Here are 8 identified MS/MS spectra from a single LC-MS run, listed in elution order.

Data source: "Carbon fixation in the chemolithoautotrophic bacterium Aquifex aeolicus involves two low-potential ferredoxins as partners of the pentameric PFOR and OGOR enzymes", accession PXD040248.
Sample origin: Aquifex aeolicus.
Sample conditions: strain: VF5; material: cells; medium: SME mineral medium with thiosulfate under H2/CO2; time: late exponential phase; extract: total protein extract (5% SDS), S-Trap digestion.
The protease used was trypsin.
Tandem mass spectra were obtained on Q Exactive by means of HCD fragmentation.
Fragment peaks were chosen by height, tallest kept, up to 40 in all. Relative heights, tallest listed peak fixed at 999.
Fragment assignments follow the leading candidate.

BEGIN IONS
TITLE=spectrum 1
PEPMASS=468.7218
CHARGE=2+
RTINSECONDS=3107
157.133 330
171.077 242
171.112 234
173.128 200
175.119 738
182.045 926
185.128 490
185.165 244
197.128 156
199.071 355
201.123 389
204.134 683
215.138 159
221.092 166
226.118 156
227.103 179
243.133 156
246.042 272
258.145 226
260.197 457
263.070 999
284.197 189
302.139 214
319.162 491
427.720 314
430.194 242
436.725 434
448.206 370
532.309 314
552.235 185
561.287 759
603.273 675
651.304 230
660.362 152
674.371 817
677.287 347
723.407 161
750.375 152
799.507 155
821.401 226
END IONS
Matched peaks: b2-CH4SO (199.071); y2 (204.134); b2 (263.070); y3-NH3 (302.139); y3 (319.162); y4-H2O (430.194); y4 (448.206); y5 (561.287); y6 (674.371); y7 (821.401)
Possible sequences:
1. DM[Oxidation]ILEDGK [0.99]
Modified residues: oxidation on M2
Molecular formula: C38H65N9O16S
Bonds covered: 6 of 7
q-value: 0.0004
Measured neutral mass: 935.429 Da

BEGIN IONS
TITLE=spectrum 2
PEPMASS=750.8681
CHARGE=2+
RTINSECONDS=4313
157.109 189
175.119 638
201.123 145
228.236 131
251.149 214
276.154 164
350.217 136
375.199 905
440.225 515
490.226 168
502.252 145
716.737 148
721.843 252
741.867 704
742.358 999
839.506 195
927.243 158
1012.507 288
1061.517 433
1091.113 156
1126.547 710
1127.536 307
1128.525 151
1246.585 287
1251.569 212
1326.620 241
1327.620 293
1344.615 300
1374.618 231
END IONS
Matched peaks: y1-H2O (157.109); y1 (175.119); internal SL (201.123); y3 (375.199); b4 (440.225); y4 (490.226); precursor-H2O²⁺ (741.867); precursor-NH3²⁺ (742.358); y9 (1061.517); b10 (1126.547); b12 (1326.620); b12 iso1 (1327.620)
Possible sequences:
1. RPADIESLEDAER [0.90]
Modified residues: none
Molecular formula: C61H101N19O25
Bonds covered: 4 of 12
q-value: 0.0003
Measured neutral mass: 1499.722 Da

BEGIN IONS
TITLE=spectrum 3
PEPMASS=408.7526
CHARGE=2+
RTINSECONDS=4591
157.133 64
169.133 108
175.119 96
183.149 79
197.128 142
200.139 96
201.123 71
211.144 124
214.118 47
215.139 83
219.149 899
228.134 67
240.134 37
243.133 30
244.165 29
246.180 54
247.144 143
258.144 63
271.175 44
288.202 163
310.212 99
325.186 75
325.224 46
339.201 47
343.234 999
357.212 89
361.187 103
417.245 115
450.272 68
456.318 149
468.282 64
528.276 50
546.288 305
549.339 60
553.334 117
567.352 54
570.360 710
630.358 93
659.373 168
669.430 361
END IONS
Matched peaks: internal PV-CO (169.133); internal LP-CO (183.149); internal PV (197.128); internal NL-CO (200.139); internal LP (211.144); internal VN (214.118); a2 (219.149); internal NL (228.134); y2 (246.180); b2 (247.144); internal LPV (310.212); internal NLP (325.186); y3-H2O (325.224); y3 (343.234); b3 (361.187); y4 (456.318); y5-NH3 (553.334); y5 (570.360); y6 (669.430)
Possible sequences:
1. FVNLPVK [0.98]
Modified residues: none
Molecular formula: C40H65N9O9
Bonds covered: 5 of 6
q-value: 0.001
Measured neutral mass: 815.491 Da

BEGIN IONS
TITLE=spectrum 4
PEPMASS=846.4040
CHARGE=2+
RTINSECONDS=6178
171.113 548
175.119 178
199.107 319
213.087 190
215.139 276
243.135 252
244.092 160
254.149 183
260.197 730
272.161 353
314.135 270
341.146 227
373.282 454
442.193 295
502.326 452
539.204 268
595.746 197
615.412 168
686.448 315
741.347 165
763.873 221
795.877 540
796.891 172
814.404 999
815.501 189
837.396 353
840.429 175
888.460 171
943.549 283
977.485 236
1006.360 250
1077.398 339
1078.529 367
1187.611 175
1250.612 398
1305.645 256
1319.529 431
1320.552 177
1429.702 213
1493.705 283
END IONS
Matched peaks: a2 (171.113); b2 (199.107); internal PD (213.087); internal IE-CO (215.139); internal IE (243.135); internal DQ (244.092); y2 (260.197); b3 (314.135); internal PDQ (341.146); y3 (373.282); b4 (442.193); y4 (502.326); y5 (615.412); y6 (686.448); y13²⁺ (795.877); precursor-CH4SO²⁺ (814.404); y7 (815.501); precursor-H2O²⁺ (837.396); y8 (943.549); b8 (1006.360); b9 (1077.398); y10 (1250.612); b11 (1319.529); y12-CH4SO (1429.702); y12 (1493.705)
Possible sequences:
1. TPDQC[Carbamidomethyl]M[Oxidation]QEAIEILK [0.99]
Modified residues: carbamidomethylation on C5 and oxidation on M6
Molecular formula: C70H118N18O26S2
Bonds covered: 11 of 13
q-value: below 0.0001
Measured neutral mass: 1690.793 Da

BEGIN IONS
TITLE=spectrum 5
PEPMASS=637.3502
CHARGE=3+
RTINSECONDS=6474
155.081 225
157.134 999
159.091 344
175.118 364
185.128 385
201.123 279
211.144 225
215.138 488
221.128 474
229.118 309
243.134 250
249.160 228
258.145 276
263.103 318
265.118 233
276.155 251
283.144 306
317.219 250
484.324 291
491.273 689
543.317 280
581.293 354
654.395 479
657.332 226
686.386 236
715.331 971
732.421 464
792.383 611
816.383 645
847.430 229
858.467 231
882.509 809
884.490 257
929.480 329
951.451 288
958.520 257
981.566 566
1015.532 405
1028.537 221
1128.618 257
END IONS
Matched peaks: y1 (175.118); b6 (654.395); y6 (715.331); y7 (816.383); b8 (882.509); y8 (929.480); b9 (981.566); y9 (1028.537)
Possible sequences:
1. REVGLVVEVITPEQEGR [0.90]
Modified residues: none
Molecular formula: C82H140N24O28
Bonds covered: 6 of 16
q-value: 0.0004
Measured neutral mass: 1909.029 Da

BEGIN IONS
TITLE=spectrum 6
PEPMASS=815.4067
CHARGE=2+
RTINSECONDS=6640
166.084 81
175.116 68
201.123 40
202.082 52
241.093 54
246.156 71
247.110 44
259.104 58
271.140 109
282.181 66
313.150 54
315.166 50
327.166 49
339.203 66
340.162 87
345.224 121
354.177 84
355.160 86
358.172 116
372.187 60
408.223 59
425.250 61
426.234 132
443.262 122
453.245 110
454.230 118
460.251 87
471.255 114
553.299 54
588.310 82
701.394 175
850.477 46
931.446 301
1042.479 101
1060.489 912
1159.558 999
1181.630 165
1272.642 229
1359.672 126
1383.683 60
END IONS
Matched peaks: y1 (175.116); internal SL (201.123); internal NS (202.082); internal GNS-H2O (241.093); y2 (246.156); internal GNS (259.104); b3 (271.140); internal NSL (315.166); b4-H2O (340.162); y3 (345.224); b4 (358.172); internal GNSL (372.187); a5 (443.262); b5-H2O (453.245); b5-NH3 (454.230); y4 (460.251); b5 (471.255); b6-NH3 (553.299); y5 (588.310); y6 (701.394); y8 (931.446); y9-H2O (1042.479); y9 (1060.489); y10 (1159.558); y11 (1272.642); y12 (1359.672)
Possible sequences:
1. VGNSLVEDDLQDVAR [0.99]
Modified residues: none
Molecular formula: C67H112N20O27
Bonds covered: 11 of 14
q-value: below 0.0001
Measured neutral mass: 1628.799 Da

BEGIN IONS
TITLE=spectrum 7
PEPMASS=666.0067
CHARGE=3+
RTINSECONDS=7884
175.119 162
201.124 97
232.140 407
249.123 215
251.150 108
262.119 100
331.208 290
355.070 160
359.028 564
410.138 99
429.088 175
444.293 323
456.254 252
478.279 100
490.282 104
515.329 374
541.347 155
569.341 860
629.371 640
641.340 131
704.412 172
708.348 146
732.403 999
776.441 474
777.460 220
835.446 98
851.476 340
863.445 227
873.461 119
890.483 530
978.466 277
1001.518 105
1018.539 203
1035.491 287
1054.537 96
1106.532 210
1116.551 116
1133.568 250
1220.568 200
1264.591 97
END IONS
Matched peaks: y1 (175.119); y2 (232.140); internal NF (262.119); y3 (331.208); internal YMD (410.138); y4 (444.293); b4 (456.254); y5 (515.329); a5 (541.347); b5 (569.341); y6 (629.371); a6 (704.412); b6 (732.403); y7 (776.441); a7 (835.446); b7 (863.445); y8-NH3 (873.461); y8 (890.483); b8 (978.466); y10-NH3 (1001.518); y10 (1018.539); b9 (1035.491); b10 (1106.532); y11-NH3 (1116.551); y11 (1133.568); b11 (1220.568)
Possible sequences:
1. RDALLYMDGANFNALVGR [0.99]
Modified residues: none
Molecular formula: C87H138N26O26S
Bonds covered: 14 of 17
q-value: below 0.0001
Measured neutral mass: 1994.998 Da

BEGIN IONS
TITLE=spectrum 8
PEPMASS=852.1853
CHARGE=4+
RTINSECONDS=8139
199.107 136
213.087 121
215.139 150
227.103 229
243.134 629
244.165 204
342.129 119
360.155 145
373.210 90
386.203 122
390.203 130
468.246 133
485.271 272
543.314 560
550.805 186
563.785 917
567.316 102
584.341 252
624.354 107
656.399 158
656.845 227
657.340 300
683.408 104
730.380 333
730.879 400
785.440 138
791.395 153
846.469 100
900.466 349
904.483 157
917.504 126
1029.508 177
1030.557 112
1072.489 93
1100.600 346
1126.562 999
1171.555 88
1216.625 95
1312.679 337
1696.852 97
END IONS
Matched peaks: internal EP-CO (199.107); internal EL-CO (215.139); internal EP (227.103); internal EL (243.134); internal PED (342.129); internal SANL (386.203); b5-NH3 (468.246); b5 (485.271); y5 (543.314); y10²⁺ (563.785); b6-NH3 (567.316); b6 (584.341); internal PLYHL (624.354); y6 (656.399); b7 (683.408); y7 (785.440); y8 (900.466); y9 (1029.508); y10 (1126.562)
Possible sequences:
1. VSANLVVSNSC[Carbamidomethyl]PLYHLPVTVEPEDELPEGLK [0.90]
Modified residues: carbamidomethylation on C11
Molecular formula: C151H241N37O50S
Bonds covered: 9 of 30
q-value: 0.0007
Measured neutral mass: 3404.712 Da